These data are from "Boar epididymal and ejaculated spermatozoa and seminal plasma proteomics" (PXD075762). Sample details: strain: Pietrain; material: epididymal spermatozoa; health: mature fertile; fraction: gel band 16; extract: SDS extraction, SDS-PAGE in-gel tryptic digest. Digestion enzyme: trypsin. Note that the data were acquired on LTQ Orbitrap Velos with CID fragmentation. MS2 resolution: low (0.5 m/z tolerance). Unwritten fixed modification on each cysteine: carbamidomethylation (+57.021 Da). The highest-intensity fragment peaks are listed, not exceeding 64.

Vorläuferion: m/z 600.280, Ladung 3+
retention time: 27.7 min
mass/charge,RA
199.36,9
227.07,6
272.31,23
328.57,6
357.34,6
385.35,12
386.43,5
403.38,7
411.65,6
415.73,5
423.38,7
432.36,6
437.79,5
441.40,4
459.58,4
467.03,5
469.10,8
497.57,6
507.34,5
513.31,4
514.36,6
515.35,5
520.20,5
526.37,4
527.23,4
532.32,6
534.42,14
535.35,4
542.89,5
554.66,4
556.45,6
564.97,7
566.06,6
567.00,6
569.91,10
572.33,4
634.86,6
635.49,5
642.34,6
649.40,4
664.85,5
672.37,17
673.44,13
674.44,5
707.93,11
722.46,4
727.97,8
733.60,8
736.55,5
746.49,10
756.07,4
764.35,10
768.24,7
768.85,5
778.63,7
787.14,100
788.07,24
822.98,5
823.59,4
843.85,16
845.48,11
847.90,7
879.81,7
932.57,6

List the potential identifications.
LLTQHNCSGDCQLPR
Match probability: 99%

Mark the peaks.
- y2, 272.31
- y3, 385.35
- y4, 513.31
- y5, 673.44
- y7, 845.48
- y7 2+, 423.38
- y8, 932.57
- y11 2+, 672.37
- y12 2+, 736.55
- y13 2+, 787.14
- y14 2+, 843.85
- b12 2+, 707.93
- b13 2+, 764.35
- a2, 199.36
- b8-H2O 2+ or b8-NH3 2+, 469.10
- y5 isotope, 674.44

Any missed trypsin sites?
Count: 0.

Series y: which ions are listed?
y2, y3, y4, y5, y7, y8, y11, y12, y13 and y14.

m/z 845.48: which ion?
Ion y7 is the peak at m/z 845.48: the last 7 residues (GDCQLPR), charge 1+.

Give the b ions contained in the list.
b12 and b13.